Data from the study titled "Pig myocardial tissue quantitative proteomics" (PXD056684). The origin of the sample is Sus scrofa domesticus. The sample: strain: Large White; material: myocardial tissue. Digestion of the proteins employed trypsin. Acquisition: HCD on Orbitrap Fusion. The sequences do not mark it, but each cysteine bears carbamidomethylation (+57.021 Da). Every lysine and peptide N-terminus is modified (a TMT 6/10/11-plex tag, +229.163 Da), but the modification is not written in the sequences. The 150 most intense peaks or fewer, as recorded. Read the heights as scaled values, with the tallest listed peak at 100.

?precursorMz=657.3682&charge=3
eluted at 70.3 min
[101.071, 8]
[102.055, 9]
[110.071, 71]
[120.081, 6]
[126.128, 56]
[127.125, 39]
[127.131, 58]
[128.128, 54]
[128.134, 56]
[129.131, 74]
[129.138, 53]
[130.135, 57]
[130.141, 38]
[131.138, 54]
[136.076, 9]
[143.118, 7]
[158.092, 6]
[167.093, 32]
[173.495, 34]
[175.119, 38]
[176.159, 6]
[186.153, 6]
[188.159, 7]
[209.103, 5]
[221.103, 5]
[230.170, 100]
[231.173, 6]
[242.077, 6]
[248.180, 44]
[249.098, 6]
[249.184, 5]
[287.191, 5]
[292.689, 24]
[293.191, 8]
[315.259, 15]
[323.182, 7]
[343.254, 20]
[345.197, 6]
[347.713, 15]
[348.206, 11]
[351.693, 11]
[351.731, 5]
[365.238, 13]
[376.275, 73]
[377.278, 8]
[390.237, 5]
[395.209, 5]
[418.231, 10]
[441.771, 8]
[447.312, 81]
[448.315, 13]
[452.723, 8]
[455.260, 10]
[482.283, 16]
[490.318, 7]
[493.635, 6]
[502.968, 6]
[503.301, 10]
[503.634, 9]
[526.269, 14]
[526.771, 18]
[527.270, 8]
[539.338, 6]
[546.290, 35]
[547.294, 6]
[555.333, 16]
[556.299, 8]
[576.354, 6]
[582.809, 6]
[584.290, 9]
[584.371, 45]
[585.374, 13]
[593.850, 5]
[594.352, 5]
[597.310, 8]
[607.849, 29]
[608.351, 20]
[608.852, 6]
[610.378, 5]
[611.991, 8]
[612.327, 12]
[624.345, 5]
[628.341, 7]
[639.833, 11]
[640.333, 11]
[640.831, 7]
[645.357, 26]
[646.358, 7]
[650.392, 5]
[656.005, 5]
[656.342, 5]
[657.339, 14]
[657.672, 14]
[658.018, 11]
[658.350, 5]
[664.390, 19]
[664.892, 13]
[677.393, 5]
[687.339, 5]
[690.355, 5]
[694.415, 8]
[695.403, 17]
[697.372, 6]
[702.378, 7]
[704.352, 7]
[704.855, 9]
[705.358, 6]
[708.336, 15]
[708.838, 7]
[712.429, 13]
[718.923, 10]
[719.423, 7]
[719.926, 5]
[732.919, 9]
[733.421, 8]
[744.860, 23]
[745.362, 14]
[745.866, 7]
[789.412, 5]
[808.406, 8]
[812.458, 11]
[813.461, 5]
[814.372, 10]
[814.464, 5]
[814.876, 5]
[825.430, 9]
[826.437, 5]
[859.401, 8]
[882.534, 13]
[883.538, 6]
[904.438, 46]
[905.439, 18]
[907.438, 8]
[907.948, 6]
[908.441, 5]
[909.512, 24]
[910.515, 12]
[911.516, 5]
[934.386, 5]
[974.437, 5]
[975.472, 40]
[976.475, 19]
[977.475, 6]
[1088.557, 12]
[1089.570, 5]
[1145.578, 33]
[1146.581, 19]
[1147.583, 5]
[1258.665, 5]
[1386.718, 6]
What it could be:
1) GMQVGSDALGIQHAK (prob. 99%)
Mods: only the fixed ones
Formula: C79[13C]8H146N22[15N]2O25S
Precursor error: +0.4 ppm
Matched intensity: 58%
Cleavages seen: 14 of 14
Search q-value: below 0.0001
Observed mass: 1969.083 Da
Labelled peaks: 101.071 [immonium Q], 110.071 [immonium H], 126.128 [reporter], 127.125 [reporter], 127.131 [reporter], 128.128 [reporter], 128.134 [reporter], 129.131 [reporter], 129.138 [reporter], 130.135 [reporter], 130.141 [reporter], 131.138 [reporter], 230.170 [intact tag], 231.173 [intact tag iso1], 287.191 [b(1)], 292.689 [y(3)²⁺], 293.191 [y(3)²⁺ iso1], 348.206 [y(4)-NH3²⁺], 376.275 [y(1)], 377.278 [y(1) iso1], 390.237 [a(2)], 418.231 [b(2)], 441.771 [y(6)²⁺], 447.312 [y(2)], 448.315 [y(2) iso1], 546.290 [b(3)], 547.294 [b(3) iso1], 584.371 [y(3)], 585.374 [y(3) iso1], 645.357 [b(4)], 646.358 [b(4) iso1], 694.415 [y(4)-H2O], 695.403 [y(4)-NH3], 702.378 [b(5)], 712.429 [y(4)], 789.412 [b(6)], 882.534 [y(6)], 883.538 [y(6) iso1], 904.438 [b(7)], 905.439 [b(7) iso1], 975.472 [b(8)], 976.475 [b(8) iso1], 977.475 [b(8) iso2], 1088.557 [b(9)], 1089.570 [b(9) iso1], 1145.578 [b(10)], 1146.581 [b(10) iso1], 1147.583 [b(10) iso2], 1258.665 [b(11)], 1386.718 [b(12)]